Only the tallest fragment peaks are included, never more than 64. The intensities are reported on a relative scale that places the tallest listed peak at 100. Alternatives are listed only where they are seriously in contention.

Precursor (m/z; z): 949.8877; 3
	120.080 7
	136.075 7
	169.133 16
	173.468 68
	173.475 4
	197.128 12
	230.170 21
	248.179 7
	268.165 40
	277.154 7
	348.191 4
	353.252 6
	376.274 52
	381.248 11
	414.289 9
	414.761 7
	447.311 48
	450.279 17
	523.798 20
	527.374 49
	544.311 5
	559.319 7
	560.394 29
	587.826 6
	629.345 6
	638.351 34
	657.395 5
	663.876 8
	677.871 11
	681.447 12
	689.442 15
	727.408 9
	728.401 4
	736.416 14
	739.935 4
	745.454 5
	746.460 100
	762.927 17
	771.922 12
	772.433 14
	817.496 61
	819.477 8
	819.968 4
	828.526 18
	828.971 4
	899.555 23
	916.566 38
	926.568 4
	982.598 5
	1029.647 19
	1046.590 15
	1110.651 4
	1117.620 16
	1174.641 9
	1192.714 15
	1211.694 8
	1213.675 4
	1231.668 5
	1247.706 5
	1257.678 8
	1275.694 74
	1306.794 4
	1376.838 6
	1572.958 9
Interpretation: (+229.16)-ALLPGFAM(+15.99)AGTPVALYLVAGELAK(+229.16), 0.99
Modified residues: a TMT 6/10/11-plex tag on the N-terminus, oxidation on M8 and a TMT 6/10/11-plex tag on K24
Chemical formula: C128[13C]8H221N27[15N]2O34S
Theoretical neutral mass: 2846.6386 Da
Error: +1.0 ppm
From protein: Uncharacterized protein (CTHT_0060050, G0SEX6)
Location: 282-305
Peak assignments: 376.274 [y1] | 447.311 [y2] | 560.394 [y3] | 689.442 [y4] | 746.460 [y5] | 817.496 [y6] | 916.566 [y7] | 1029.647 [y8] | 1192.714 [y9] | 1376.838 [y11] | 1572.958 [y13] | 414.289 [b2] | 527.374 [b3] | 681.447 [b5] | 828.526 [b6] | 899.555 [b7] | 1046.590 [b8] | 1117.620 [b9] | 1174.641 [b10] | 1275.694 [b11] | 1110.651 [b10-CH4SO] | 1211.694 [b11-CH4SO] | 1257.678 [b11-H2O] | 1247.706 [a11] | 169.133 [internal PV-CO] | 197.128 [internal PV] | 268.165 [internal LPG] | 277.154 [internal LY] | 348.191 [internal ALY] | 381.248 [internal LLPG] | 544.311 [internal PVALY] | 657.395 [internal PVALYL] | 120.080 [imm(F)] | 136.075 [imm(Y)] | 230.170 [whole tag]

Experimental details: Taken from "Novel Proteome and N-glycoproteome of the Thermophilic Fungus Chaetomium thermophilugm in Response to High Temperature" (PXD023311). Organism of origin: Thermochaetoides thermophila. The sample: strain: CGMCC 3.17990; material: mycelium; medium: CCM medium; time: 3 days growth; temperature: 30, 50 and 55 °C mixed in one TMT set; fraction: 17. The proteins had been digested by trypsin. Instrument = Q Exactive Plus; fragmentation = HCD.